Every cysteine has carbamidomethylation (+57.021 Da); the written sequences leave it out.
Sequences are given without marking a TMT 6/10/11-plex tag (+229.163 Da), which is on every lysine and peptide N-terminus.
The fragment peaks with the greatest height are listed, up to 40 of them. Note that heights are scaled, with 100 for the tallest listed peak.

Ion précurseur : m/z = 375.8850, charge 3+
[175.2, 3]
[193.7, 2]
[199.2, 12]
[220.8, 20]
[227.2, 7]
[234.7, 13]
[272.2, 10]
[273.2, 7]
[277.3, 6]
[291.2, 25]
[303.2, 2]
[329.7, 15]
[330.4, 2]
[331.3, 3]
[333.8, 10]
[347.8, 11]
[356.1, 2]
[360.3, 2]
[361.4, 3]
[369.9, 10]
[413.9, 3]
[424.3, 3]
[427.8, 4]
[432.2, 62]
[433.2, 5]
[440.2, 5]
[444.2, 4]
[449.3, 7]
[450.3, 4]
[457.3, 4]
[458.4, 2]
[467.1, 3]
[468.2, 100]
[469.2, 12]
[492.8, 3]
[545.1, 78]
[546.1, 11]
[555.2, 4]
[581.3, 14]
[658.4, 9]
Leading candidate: THIICPR
Conf.: 99%
Mods: only the fixed ones | Molecular formula: C46[13C]4H85N14[15N]O12S | Theoretical neutral mass: 1124.6327 Da | Intensity explained: 78% | Bond coverage: 6 of 6 | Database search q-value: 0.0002 | Source protein: Ribosomal protein L37 (PAPYR_5387, A0ABQ8UJ75) | Location: 15-21 | Measured neutral mass: 1124.633 Da | Order taken from the database: none
Assignments: y1 +R 175.2, y2 +P 272.2, y3 +C 432.2, y4 +I 545.1, y5 +I 658.4, y5^2 329.7, b1 +T 331.3, b2 +H 468.2, b2^2 234.7, b3 +I 581.3, b3^2 291.2, b4^2 +I 347.8, b5^2 +C 427.8, a1 303.2, a2 440.2, precursor-H2O^3 369.9, y3 isotope 433.2, b2 isotope 469.2, y4 isotope 546.1

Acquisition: Origin (species): Paratrimastix pyriformis. Experimental condition: material: cells; tmt channels: differential centrifugation subcellular fractions (LOPIT). Digestion was done with trypsin. Measured on Orbitrap Fusion (CID). The fragment scans are low resolution (about ±0.5 m/z).